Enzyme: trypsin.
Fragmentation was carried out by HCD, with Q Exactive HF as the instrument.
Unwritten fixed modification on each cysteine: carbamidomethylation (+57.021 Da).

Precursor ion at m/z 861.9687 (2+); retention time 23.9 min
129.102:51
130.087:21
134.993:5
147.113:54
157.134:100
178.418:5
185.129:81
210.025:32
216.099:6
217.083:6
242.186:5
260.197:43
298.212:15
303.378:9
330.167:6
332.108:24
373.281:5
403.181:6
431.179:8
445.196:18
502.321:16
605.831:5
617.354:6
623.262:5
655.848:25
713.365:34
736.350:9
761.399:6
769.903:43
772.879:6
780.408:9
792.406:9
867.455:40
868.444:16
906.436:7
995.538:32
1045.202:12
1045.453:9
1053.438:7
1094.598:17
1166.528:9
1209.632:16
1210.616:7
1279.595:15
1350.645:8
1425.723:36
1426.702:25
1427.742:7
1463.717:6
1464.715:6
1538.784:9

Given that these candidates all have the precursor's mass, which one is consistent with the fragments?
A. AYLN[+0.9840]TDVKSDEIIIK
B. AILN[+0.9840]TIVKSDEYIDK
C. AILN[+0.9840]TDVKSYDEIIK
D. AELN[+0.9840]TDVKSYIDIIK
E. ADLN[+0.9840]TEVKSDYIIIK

C; AILN[+0.9840]TDVKSYDEIIK. Compare the matched b and y ions: 5 for A, 9 for B, 19 for C, 5 for D and 5 for E.

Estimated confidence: high, 90%
Fragment assignments: 147.113 is y1 | 260.197 is y2 | 373.281 is y3 | 502.321 is y4 | 617.354 is y5 | 780.408 is y6 | 867.455 is y7 | 995.538 is y8 | 1094.598 is y9 | 1209.632 is y10 | 655.848 is y11 2+ | 1425.723 is y12 | 713.365 is y12 2+ | 1538.784 is y13 | 769.903 is y13 2+ | 185.129 is b2 | 298.212 is b3 | 1350.645 is b12 | 1463.717 is b13 | 129.102 is y1-H2O | 130.087 is y1-NH3 | 242.186 is y2-H2O | 761.399 is y13-NH3 2+ | 157.134 is a2 | 217.083 is int. N[+0.9840]T | 330.167 is int. LN[+0.9840]T | 332.108 is int. N[+0.9840]TD | 431.179 is int. N[+0.9840]TDV | 445.196 is int. LN[+0.9840]TD | 1464.715 is b13 isotope